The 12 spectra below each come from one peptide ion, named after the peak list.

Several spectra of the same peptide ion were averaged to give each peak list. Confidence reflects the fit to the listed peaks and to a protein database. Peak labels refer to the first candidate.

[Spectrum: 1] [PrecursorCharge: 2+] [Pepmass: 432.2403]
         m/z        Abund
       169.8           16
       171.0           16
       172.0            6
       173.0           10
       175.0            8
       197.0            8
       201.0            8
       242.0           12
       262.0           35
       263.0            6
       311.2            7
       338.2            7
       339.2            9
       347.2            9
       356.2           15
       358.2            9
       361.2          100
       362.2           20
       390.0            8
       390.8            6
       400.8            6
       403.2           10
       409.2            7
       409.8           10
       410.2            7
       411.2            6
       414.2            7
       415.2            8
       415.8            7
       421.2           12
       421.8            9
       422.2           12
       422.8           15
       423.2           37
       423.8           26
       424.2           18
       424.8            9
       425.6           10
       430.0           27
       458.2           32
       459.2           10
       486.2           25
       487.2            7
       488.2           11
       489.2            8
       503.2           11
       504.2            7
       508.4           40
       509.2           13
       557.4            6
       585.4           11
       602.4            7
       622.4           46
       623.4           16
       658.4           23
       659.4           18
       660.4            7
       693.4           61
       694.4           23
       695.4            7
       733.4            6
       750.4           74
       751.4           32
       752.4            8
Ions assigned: 171.0 -> b2, 175.0 -> y1, 262.0 -> y2, 338.2 -> b4-H2O, 339.2 -> b4-NH3, 347.2 -> y6++, 356.2 -> b4, 361.2 -> y3, 362.2 -> y3 iso1, 423.2 -> parent-H2O++, 486.2 -> b5-NH3, 487.2 -> b5-NH3 iso1, 503.2 -> b5, 508.4 -> y4, 509.2 -> y4 iso1, 585.4 -> b6-NH3, 602.4 -> b6, 622.4 -> y5, 623.4 -> y5 iso1, 693.4 -> y6, 694.4 -> y6 iso1, 733.4 -> y7-NH3, 750.4 -> y7, 751.4 -> y7 iso1
Shortlist:
#1 IGANFVSR, confident
PTMs: none | Calculated mass: 862.4661 Da | Backbone bonds with an ion: 7 of 7 | Species: Danio rerio

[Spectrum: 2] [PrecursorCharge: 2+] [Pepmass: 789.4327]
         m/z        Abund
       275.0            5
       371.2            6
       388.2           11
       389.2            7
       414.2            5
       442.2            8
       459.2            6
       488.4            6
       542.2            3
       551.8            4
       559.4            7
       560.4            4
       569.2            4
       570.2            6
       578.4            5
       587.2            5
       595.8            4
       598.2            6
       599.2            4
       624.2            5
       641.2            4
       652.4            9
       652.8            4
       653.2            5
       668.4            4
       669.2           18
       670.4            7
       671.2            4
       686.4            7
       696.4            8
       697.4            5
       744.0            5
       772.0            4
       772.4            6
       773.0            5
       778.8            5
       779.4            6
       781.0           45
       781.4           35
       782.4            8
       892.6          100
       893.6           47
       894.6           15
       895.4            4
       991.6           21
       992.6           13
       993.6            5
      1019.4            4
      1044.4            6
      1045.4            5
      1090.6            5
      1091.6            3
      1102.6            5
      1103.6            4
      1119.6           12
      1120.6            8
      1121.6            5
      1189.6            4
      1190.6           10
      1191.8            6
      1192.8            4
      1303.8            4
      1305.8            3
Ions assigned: 275.0 -> b2, 388.2 -> b3, 442.2 -> b4-NH3, 459.2 -> b4, 488.4 -> y4, 569.2 -> b5-H2O, 570.2 -> b5-NH3, 587.2 -> b5, 652.4 -> y12++, 668.4 -> b6-H2O, 669.2 -> b6-NH3, 686.4 -> b6, 696.4 -> y6, 697.4 -> y6 iso1, 781.4 -> parent-NH3++, 892.6 -> y8, 893.6 -> y8 iso1, 991.6 -> y9, 992.6 -> y9 iso1, 1019.4 -> b9, 1090.6 -> b10, 1091.6 -> b10 iso1, 1102.6 -> y10-NH3, 1103.6 -> y10-NH3 iso1, 1119.6 -> y10, 1120.6 -> y10 iso1, 1189.6 -> b11, 1190.6 -> y11, 1303.8 -> y12
Shortlist:
#1 C(cam)NLAQVPVHAVITR, confident
PTMs: carbamidomethylation on C1 | Calculated mass: 1576.8508 Da | Backbone bonds with an ion: 9 of 13

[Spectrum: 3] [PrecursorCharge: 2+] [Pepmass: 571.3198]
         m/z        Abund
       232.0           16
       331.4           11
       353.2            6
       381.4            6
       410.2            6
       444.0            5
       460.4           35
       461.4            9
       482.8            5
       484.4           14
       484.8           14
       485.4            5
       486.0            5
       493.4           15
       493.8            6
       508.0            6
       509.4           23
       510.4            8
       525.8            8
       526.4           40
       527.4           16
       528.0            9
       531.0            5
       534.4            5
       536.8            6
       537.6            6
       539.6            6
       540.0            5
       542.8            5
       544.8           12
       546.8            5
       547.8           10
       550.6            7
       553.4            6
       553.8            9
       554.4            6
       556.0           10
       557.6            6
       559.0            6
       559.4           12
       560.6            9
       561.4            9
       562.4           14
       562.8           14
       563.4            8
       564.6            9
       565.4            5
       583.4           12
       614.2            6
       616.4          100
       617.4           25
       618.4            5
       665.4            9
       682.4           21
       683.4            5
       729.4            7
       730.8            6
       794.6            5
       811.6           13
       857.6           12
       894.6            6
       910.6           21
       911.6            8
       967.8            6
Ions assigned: 331.4 -> y3, 460.4 -> y4, 461.4 -> y4 iso1, 493.4 -> y9++, 509.4 -> b5-NH3, 510.4 -> b5-NH3 iso1, 526.4 -> b5, 527.4 -> b5 iso1, 559.4 -> y5, 562.4 -> parent-H2O++, 583.4 -> b6, 616.4 -> y6, 617.4 -> y6 iso1, 665.4 -> b7-NH3, 682.4 -> b7, 683.4 -> b7 iso1, 811.6 -> b8, 857.6 -> y8, 910.6 -> b9, 911.6 -> b9 iso1
Shortlist:
#1 GVQQLGVEVGR, confident
PTMs: none | Calculated mass: 1140.6251 Da | Backbone bonds with an ion: 7 of 10

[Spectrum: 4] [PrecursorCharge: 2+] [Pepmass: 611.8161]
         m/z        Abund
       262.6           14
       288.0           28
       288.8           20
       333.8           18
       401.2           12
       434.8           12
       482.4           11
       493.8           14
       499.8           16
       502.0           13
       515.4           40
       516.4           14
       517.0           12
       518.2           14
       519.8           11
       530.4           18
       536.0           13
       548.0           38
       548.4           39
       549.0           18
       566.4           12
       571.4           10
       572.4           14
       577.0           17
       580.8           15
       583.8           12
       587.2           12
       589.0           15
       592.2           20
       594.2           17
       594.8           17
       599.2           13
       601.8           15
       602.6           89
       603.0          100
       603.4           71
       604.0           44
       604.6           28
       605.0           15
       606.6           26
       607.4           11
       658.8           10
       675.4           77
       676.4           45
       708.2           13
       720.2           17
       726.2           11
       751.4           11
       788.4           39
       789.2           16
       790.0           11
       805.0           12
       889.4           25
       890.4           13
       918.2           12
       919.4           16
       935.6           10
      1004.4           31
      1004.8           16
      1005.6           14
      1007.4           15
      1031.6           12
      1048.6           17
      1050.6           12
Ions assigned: 288.0 -> y2, 401.2 -> y3, 515.4 -> y4, 516.4 -> y4 iso1, 548.4 -> b5, 603.0 -> parent-H2O++, 675.4 -> y5, 676.4 -> y5 iso1, 708.2 -> b6, 788.4 -> y6, 889.4 -> y7, 890.4 -> y7 iso1, 1004.4 -> y8, 1048.6 -> b9
Shortlist:
#1 AFDTLC(cam)NIIR, confident
PTMs: carbamidomethylation on C6 | Calculated mass: 1221.6176 Da | Backbone bonds with an ion: 8 of 9

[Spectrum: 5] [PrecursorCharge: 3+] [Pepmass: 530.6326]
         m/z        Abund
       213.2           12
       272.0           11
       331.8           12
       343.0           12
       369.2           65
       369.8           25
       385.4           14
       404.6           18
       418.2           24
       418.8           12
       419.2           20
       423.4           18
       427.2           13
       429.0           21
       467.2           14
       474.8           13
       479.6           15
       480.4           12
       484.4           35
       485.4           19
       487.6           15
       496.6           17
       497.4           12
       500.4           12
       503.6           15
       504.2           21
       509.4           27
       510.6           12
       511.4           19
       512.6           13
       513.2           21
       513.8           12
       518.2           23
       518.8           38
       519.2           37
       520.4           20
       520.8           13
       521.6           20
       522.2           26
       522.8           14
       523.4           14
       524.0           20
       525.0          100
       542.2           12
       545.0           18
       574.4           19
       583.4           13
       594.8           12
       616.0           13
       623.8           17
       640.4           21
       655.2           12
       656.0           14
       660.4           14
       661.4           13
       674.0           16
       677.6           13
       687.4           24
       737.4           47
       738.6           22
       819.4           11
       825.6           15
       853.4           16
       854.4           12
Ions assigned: 369.2 -> y7++, 385.4 -> y3, 427.2 -> b8++, 484.4 -> y4, 504.2 -> b10++, 542.2 -> b5, 574.4 -> y11++, 583.4 -> y5, 623.8 -> y12++, 640.4 -> y6, 737.4 -> y7, 738.6 -> y7 iso1, 853.4 -> b8
Shortlist:
#1 M(ox)PVVVHSSPGVVLPR, confident
PTMs: oxidation on M1 | Calculated mass: 1588.8759 Da | Backbone bonds with an ion: 8 of 14

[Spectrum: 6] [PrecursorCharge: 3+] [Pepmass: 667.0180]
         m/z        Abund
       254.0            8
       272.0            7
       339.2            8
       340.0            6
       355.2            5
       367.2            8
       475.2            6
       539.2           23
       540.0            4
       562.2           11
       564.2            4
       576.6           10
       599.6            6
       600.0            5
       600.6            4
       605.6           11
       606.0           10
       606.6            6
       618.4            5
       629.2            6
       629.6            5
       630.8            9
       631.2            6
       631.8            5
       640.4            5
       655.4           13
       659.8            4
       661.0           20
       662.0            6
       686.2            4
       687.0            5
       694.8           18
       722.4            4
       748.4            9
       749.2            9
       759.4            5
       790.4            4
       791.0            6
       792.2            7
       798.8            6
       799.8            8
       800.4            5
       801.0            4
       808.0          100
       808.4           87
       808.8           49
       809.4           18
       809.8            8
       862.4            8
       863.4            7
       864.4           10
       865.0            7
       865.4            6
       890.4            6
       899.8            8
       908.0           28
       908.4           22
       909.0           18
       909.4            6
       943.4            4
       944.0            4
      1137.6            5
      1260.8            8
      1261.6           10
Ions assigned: 367.2 -> b4-H2O, 475.2 -> y3, 539.2 -> y13+++ or y8++, 562.2 -> y4, 576.6 -> y14+++, 605.6 -> y15+++, 630.8 -> y10++, 661.0 -> parent-H2O+++, 694.8 -> y11++, 722.4 -> b7-NH3, 748.4 -> y5, 759.4 -> y12++, 808.0 -> y13++, 862.4 -> y6, 864.4 -> y14++, 908.0 -> y15++, 943.4 -> y16++, 1137.6 -> b11, 1260.8 -> y10
Shortlist:
#1 LASLPEKPSTINWSHYR, confident
PTMs: none | Calculated mass: 1998.0323 Da | Backbone bonds with an ion: 11 of 16

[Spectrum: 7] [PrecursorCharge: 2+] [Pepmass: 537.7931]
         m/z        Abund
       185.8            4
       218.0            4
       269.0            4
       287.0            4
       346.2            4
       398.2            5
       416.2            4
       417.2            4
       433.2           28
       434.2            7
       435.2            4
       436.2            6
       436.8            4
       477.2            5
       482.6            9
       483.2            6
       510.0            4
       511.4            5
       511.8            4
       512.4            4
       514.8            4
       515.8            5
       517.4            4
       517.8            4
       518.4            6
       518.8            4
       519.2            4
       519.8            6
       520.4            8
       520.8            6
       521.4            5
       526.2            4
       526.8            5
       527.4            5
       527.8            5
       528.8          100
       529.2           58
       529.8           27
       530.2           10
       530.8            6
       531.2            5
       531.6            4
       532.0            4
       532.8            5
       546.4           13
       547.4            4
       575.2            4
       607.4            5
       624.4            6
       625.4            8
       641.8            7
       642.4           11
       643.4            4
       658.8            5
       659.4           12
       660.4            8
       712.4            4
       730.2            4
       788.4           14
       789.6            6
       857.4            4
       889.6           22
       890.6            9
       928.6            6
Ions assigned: 218.0 -> y2, 287.0 -> b3, 346.2 -> y3, 398.2 -> b4-H2O, 433.2 -> y4, 434.2 -> y4 iso1, 528.8 -> parent-H2O++, 546.4 -> y5, 547.4 -> y5 iso1, 624.4 -> b6-H2O, 625.4 -> b6-NH3, 642.4 -> b6, 643.4 -> b6 iso1, 659.4 -> y6, 712.4 -> b7-NH3, 788.4 -> y7, 789.6 -> y7 iso1, 857.4 -> b8, 889.6 -> y8, 890.6 -> y8 iso1, 928.6 -> b9
Shortlist:
#1 NATEILSQAK, confident
PTMs: none | Calculated mass: 1073.5717 Da | Backbone bonds with an ion: 8 of 9

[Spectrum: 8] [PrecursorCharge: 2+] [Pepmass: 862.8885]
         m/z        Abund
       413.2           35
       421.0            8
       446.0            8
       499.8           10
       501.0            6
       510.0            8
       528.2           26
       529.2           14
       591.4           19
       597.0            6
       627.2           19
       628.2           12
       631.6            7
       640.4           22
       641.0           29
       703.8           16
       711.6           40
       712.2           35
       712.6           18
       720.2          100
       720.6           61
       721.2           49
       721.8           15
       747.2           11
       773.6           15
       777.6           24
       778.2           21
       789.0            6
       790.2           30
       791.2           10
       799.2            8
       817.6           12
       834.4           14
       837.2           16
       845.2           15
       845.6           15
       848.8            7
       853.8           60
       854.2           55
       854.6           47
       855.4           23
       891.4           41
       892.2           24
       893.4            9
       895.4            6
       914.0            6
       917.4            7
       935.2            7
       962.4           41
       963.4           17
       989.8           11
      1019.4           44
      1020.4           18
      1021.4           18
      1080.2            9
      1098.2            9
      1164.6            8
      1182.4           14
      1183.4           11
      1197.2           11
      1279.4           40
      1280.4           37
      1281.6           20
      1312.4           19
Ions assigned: 413.2 -> y3, 446.0 -> b4, 528.2 -> y4, 627.2 -> y5, 640.4 -> y11++, 720.2 -> y12++, 790.2 -> y6, 791.2 -> y6 iso1, 834.4 -> y14++ or b8, 853.8 -> parent-H2O++, 891.4 -> y7, 917.4 -> b9-H2O, 935.2 -> b9, 962.4 -> y8, 963.4 -> y8 iso1, 1019.4 -> y9, 1020.4 -> y9 iso1, 1164.6 -> y10-H2O, 1182.4 -> y10, 1183.4 -> y10 iso1, 1279.4 -> y11, 1280.4 -> y11 iso1, 1312.4 -> b12
Shortlist:
#1 GIDC(cam)PYGATYVDTHR, confident
PTMs: carbamidomethylation on C4 | Calculated mass: 1723.7624 Da | Backbone bonds with an ion: 10 of 14

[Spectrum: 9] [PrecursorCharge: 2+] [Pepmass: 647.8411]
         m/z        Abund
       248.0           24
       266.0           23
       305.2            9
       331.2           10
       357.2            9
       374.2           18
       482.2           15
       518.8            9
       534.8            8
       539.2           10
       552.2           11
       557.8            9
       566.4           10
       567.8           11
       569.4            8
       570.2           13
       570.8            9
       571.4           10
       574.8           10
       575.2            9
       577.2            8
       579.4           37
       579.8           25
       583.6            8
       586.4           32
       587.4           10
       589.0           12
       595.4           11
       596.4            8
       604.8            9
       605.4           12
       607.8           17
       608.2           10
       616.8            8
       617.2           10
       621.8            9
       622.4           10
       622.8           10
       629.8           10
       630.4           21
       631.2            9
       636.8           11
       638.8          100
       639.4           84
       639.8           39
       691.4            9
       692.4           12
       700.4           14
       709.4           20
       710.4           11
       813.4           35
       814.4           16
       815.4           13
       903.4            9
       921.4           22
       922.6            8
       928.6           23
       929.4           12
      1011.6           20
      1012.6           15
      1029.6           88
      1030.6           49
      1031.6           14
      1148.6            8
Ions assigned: 357.2 -> y3-NH3, 374.2 -> y3, 482.2 -> b4, 579.4 -> y10++, 586.4 -> y5, 587.4 -> y5 iso1, 595.4 -> b5, 638.8 -> parent-H2O++, 691.4 -> b6-H2O, 692.4 -> b6-NH3, 700.4 -> y6, 709.4 -> b6, 710.4 -> b6 iso1, 813.4 -> y7, 814.4 -> y7 iso1, 903.4 -> b8-H2O, 921.4 -> b8, 922.6 -> b8 iso1, 928.6 -> y8, 929.4 -> y8 iso1, 1029.6 -> y9, 1030.6 -> y9 iso1, 1148.6 -> b10
Shortlist:
#1 HKTDLNPDNLK, confident
PTMs: none | Calculated mass: 1293.6677 Da | Backbone bonds with an ion: 8 of 10

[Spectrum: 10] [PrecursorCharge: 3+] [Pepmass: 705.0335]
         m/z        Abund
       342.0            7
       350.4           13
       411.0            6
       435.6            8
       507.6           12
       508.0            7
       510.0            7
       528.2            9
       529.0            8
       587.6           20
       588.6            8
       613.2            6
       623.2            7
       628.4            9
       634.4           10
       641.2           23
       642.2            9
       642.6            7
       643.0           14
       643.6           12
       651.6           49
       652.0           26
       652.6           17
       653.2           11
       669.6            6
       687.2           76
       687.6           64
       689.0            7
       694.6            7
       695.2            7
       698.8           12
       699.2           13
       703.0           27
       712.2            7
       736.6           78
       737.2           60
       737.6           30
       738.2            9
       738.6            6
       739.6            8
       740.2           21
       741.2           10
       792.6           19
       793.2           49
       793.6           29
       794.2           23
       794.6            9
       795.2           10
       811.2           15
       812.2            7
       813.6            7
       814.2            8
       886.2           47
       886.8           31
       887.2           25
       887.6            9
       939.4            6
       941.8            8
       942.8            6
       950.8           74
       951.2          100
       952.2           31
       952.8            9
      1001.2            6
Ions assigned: 342.0 -> b3, 435.6 -> y9++, 507.6 -> y11++, 510.0 -> b4-H2O, 528.2 -> b4, 587.6 -> y12++, 623.2 -> b5-H2O, 634.4 -> y18+++, 641.2 -> b5, 642.2 -> b5 iso1, 651.6 -> y13++, 687.2 -> y14++, 699.2 -> parent-H2O+++, 712.2 -> a6, 736.6 -> y15++, 740.2 -> b6, 741.2 -> b6 iso1, 793.2 -> y16++, 811.2 -> b7, 812.2 -> b7 iso1, 886.2 -> y17++, 939.4 -> b8, 951.2 -> y18++
Shortlist:
#1 LVEWLVAQC(cam)GSAVGRPDAGK, confident
PTMs: carbamidomethylation on C9 | Calculated mass: 2112.0786 Da | Backbone bonds with an ion: 9 of 19

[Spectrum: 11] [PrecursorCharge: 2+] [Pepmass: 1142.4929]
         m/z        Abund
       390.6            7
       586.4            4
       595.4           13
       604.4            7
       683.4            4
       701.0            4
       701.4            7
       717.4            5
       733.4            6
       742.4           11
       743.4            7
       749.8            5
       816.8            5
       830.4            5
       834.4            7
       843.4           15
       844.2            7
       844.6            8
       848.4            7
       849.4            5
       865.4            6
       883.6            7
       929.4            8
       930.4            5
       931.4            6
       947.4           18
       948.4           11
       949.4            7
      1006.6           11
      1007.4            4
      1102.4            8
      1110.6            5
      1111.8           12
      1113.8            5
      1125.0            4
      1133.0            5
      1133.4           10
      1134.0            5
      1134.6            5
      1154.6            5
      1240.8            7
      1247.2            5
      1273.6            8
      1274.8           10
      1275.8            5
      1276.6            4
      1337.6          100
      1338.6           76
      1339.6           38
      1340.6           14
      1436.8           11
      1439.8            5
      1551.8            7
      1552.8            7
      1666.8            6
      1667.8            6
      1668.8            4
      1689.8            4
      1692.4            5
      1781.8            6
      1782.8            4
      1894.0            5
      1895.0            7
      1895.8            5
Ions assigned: 595.4 -> y5, 733.4 -> b6, 742.4 -> y6, 743.4 -> y6 iso1, 830.4 -> b7-H2O, 843.4 -> y7, 848.4 -> b7, 849.4 -> b7 iso1, 929.4 -> b8-H2O, 930.4 -> b8-H2O iso1, 947.4 -> b8, 948.4 -> b8 iso1, 1006.6 -> y8, 1007.4 -> y8 iso1, 1133.4 -> parent-H2O++, 1240.8 -> y10, 1337.6 -> y11, 1338.6 -> y11 iso1, 1436.8 -> y12, 1551.8 -> y13, 1552.8 -> y13 iso1, 1666.8 -> y14, 1667.8 -> y14 iso1, 1689.8 -> b14, 1781.8 -> y15, 1782.8 -> y15 iso1, 1894.0 -> b16, 1895.0 -> y16, 1895.8 -> y16 iso1
Shortlist:
#1 M(ox)EIIDDDVPSM(ox)YTFGFTDR, confident
PTMs: oxidation on M1 and oxidation on M11 | Calculated mass: 2282.9712 Da | Backbone bonds with an ion: 12 of 18

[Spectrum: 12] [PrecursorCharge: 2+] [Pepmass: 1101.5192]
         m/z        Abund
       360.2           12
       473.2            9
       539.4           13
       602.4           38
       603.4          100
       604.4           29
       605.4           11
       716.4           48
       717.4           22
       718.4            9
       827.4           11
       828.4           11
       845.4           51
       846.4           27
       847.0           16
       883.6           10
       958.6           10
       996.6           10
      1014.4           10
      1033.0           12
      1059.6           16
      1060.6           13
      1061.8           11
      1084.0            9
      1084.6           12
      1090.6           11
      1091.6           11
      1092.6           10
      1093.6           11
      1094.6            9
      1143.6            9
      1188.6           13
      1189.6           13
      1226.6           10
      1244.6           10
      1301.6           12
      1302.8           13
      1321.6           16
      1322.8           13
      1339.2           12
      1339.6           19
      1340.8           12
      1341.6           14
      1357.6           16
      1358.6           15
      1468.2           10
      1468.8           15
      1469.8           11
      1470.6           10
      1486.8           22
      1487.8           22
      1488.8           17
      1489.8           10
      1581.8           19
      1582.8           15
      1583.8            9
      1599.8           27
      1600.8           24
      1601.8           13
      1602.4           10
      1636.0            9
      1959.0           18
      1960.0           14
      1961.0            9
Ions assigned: 603.4 -> y5, 604.4 -> y5 iso1, 716.4 -> y6, 717.4 -> y6 iso1, 827.4 -> y7-H2O, 828.4 -> y7-NH3, 845.4 -> y7, 846.4 -> y7 iso1, 883.6 -> b8-H2O, 958.6 -> y8, 996.6 -> b9-H2O, 1014.4 -> b9, 1059.6 -> y9, 1060.6 -> y9 iso1, 1143.6 -> b10, 1188.6 -> y10, 1226.6 -> b11-H2O, 1244.6 -> b11, 1301.6 -> y11, 1339.6 -> b12-H2O, 1357.6 -> b12, 1358.6 -> b12 iso1, 1468.8 -> b13-H2O, 1469.8 -> b13-H2O iso1, 1486.8 -> b13, 1581.8 -> b14-H2O, 1582.8 -> b14-H2O iso1, 1599.8 -> b14, 1600.8 -> b14 iso1, 1959.0 -> b17, 1960.0 -> b17 iso1
Shortlist:
#1 EYFGAFGEIETIELPM(ox)DPK, confident
PTMs: oxidation on M16 | Calculated mass: 2201.0238 Da | Backbone bonds with an ion: 8 of 18

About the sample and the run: Organism: Danio rerio. Fragmentation | CID. Low-resolution MS/MS; allow 0.5 m/z on fragment masses.